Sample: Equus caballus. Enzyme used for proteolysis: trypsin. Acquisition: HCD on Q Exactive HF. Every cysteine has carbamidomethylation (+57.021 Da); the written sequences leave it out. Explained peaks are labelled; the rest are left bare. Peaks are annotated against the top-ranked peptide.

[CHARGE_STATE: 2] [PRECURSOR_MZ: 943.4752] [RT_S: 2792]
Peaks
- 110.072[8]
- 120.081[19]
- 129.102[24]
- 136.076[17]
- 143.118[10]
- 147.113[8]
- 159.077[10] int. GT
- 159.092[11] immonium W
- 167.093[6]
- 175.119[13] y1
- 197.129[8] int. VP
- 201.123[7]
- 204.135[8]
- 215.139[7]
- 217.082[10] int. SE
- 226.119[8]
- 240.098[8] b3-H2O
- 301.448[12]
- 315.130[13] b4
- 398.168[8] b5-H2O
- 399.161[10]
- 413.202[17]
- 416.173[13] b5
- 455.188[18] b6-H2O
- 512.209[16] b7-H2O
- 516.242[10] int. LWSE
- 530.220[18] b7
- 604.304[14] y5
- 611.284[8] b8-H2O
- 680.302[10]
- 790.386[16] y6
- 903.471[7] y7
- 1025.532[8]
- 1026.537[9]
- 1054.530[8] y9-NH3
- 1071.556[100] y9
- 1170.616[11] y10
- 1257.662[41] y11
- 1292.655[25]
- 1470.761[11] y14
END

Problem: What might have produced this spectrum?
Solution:
  [Acetyl]-ASGGTGGVSVPALWSEVNR	0.99

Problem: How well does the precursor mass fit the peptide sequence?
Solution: The expected m/z is 943.4738, making the error +1.5 ppm.